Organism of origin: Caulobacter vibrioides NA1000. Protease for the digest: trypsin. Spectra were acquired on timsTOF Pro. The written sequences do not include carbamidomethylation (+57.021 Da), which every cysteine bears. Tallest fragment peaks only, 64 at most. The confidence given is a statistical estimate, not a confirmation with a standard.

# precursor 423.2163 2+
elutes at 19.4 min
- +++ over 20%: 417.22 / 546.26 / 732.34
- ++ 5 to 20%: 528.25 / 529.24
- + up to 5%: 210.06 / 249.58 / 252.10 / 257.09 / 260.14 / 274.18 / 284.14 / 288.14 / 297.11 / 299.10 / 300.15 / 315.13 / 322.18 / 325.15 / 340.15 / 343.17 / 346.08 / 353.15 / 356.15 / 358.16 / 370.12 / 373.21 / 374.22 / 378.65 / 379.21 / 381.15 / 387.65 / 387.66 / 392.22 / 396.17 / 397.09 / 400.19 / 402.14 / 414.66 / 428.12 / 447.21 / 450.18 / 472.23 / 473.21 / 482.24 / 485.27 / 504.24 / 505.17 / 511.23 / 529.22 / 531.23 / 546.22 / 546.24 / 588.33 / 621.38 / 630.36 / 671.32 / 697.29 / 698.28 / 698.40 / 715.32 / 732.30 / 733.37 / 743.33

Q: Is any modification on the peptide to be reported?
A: Modifications to report: none.

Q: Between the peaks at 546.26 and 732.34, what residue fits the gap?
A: The spacing of 186.08 matches tryptophan (W), whose residue mass is 186.08.

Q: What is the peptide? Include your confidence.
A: {"LWEGQGR": 0.98}

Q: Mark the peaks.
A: 343.17 -> y3-NH3 | 358.16 -> y6-NH3++ | 400.19 -> y4-NH3 | 417.22 -> y4 | 528.25 -> y5-H2O | 529.24 -> y5-NH3 | 546.26 -> y5 | 671.32 -> b6 | 715.32 -> y6-NH3 | 732.34 -> y6

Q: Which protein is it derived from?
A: protein O-GlcNAc transferase (CCNA_01164, A0A0H3C799), residues 666 to 672.